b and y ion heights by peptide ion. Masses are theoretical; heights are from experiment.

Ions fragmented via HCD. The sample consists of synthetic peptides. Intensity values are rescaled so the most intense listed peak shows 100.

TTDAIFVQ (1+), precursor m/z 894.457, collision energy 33
> 389.167	100 b4
> 318.130	51 b3
> 147.076	48 y1
> 502.251	27 b5
> 246.145	22 y2
> 203.103	16 b2
> 393.213	12 y3
> 649.319	11 b6

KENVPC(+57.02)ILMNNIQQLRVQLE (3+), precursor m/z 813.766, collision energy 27
> 1013.574	100 y8
> 471.256	96 b4
> 1090.077	90 b18^2+
> 148.060	80 y1
> 261.145	74 y2
> 644.373	54 y5
> 885.515	54 y7
> 657.321	50 b11^2+
> 713.863	42 b12^2+
> 841.424	40 b7
> 954.508	38 b8
> 976.514	38 b16^2+
> 757.457	32 y6
> 1026.048	30 b17^2+
> 1146.619	30 b19^2+
> 1085.548	24 b9
> 728.340	22 b6
> 600.299	20 b10^2+
> 1313.634	18 b11
> 985.022	16 y16^2+
> 1126.658	14 y9
> 389.203	12 y3
> 477.758	12 b8^2+
> 898.463	12 b15^2+
> 543.278	10 b9^2+
> 841.921	10 b14^2+
> 488.271	8 y4
> 364.673	6 b6^2+
> 372.188	6 b3

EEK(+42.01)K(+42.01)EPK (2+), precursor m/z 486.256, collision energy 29
> 244.166	100 y2
> 543.314	66 y4
> 357.213	34 y5^2+
> 713.419	31 y5
> 373.208	22 y3
> 300.155	13 b4^2+
> 147.113	11 y1
> 259.092	4 b2
> 842.462	3 y6
> 272.160	2 y4^2+
> 421.735	2 y6^2+
> 599.304	1 b4